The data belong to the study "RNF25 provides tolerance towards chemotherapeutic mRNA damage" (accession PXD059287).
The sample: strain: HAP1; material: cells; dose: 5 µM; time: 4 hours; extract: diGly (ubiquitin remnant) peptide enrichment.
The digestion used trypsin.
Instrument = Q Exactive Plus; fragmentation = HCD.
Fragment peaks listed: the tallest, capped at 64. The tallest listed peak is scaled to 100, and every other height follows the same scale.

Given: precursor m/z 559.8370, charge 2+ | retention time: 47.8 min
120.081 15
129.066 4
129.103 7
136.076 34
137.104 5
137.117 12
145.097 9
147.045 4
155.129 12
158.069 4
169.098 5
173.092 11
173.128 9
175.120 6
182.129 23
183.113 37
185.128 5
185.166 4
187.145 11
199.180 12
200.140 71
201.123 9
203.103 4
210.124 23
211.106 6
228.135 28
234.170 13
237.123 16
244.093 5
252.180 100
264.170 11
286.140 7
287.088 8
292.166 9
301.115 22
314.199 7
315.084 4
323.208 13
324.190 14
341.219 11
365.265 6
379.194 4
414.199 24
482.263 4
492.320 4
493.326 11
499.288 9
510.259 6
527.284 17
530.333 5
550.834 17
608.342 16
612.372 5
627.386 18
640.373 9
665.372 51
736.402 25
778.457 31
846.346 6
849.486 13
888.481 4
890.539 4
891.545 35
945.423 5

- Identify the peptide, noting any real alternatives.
  QVLLGDQIPK[Label:13C(6)15N(2)]
Chance of being right: 99%

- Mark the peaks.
  137.12 -> y1-18, 155.13 -> y1, 200.14 -> a2, 210.12 -> b2-18, 211.11 -> b2-17, 228.14 -> b2, 234.17 -> y2-18, 244.09 -> int(DQ), 252.18 -> y2, 286.14 -> int(LGD), 301.12 -> int(GDQ), 323.21 -> b3-18, 324.19 -> b3-17, 341.22 -> b3, 365.27 -> y3, 414.20 -> int(LGDQ), 493.33 -> y4, 550.83 -> p-18(2+), 665.37 -> y6, 736.40 -> b7-18, 778.46 -> y7, 849.49 -> b8-18, 891.55 -> y8

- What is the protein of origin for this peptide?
  Proteasome subunit beta type-6 (PSMB6, P28072), residues 221 to 230.

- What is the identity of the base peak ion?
  m/z 252.180 is due to y2, that is, the last 2 residues (PK), charge 1+.

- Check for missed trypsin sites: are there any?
  It has none.